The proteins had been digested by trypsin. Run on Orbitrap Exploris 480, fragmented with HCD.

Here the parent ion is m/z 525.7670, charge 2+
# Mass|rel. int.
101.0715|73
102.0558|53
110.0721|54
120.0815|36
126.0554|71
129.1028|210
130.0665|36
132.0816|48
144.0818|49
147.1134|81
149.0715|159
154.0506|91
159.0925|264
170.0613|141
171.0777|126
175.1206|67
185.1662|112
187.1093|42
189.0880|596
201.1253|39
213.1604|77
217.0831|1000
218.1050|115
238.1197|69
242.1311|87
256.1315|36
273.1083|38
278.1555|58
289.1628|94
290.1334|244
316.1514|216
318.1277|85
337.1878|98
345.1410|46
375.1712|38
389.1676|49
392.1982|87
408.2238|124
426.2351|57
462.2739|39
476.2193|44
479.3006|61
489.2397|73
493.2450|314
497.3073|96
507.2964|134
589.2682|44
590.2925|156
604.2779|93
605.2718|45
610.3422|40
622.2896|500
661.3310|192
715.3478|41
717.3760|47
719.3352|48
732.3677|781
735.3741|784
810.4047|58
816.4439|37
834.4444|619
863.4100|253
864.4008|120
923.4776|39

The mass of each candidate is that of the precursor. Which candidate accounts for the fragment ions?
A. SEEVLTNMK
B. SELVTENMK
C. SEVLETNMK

Select C (SEVLETNMK). Matched fragment ions of the b and y series: 6 for A, 6 for B and 9 for C.

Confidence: 0.99
Explained peaks:
  102.0558 imm. E
  129.1028 y1-18
  147.1134 y1
  185.1662 VL-28 internal
  189.0880 a2
  213.1604 VL internal
  217.0831 b2
  238.1197 y4-18^2+
  278.1555 y2
  316.1514 b3
  345.1410 ETN internal
  375.1712 y3-17
  392.1982 y3
  476.2193 y4-17
  493.2450 y4
  604.2779 y5-18
  622.2896 y5
  735.3741 y6
  834.4444 y7
Likely also present: WMAATAENR, charge 2, m/z 525.25; its peaks: y1 175.1206, y2 289.1628, b2 318.1277, b3 389.1676, y5 590.2925, y6 661.3310, y7 732.3677, y8 863.4100